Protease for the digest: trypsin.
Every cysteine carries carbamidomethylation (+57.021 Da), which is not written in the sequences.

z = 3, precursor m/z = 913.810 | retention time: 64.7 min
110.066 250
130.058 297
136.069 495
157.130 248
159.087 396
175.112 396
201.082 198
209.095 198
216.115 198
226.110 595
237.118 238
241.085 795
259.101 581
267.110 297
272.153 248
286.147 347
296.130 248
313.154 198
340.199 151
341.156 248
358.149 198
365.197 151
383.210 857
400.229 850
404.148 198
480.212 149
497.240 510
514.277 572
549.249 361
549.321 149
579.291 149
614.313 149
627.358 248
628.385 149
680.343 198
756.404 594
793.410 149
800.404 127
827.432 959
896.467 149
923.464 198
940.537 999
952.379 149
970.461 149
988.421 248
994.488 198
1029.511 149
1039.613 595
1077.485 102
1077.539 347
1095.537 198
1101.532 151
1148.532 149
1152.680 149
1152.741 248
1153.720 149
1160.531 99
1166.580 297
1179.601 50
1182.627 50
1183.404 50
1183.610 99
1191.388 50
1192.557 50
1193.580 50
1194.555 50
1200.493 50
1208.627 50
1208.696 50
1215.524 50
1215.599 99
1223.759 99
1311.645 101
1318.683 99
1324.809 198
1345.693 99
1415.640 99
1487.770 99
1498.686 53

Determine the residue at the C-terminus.
R, arginine.

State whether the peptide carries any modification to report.
None to report.

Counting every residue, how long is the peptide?
26 residues long.

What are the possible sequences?
NGSYPSGHTSIGWATALVLAEINPQR
Certainty: 0.99

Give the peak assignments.
940.537 = y8, 827.432 = y7, 383.210 = y3-NH3, 400.229 = y3, 241.085 = b3-H2O, 1039.613 = y9, 756.404 = y6, 259.101 = b3, 514.277 = y4, 497.240 = y4-NH3, 175.112 = y1, 286.147 = y2-NH3, 627.358 = y5, 988.421 = b10, 923.464 = y8-NH3, 404.148 = b4-H2O, 1324.809 = y12, 1101.532 = b11, 1152.680 = y10, 1223.759 = y11, 1415.640 = b14, 1498.686 = b15-H2O

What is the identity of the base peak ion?
The peak at m/z 940.537 is y8: the last 8 residues (LAEINPQR), charge 1+.

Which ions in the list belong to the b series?
b3, b10, b11 and b14.